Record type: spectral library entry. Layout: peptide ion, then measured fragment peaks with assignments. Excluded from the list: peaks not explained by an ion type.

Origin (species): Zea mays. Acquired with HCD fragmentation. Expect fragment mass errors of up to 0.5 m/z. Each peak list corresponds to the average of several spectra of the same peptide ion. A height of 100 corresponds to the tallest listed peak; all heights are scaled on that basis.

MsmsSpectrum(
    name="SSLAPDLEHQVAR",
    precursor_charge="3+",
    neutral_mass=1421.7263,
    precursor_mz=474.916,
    peak_list=[
    (175.12, 36.2, "b2 or y1"),
    (532.86, 100.0, "y9^2"),
    (568.46, 37.7, "y10^2"),
    (593.39, 4.5, "y5-NH3"),
    (610.46, 65.5, "y5"),
    (852.56, 32.9, "y7"),
    (950.62, 3.8, "b9"),
    (967.58, 35.9, "y8"),
    (968.59, 10.6, "y8 iso1"),
    (1064.62, 16.0, "y9"),
    (1065.60, 6.2, "y9 iso1")
]
)
Estimated confidence: 99%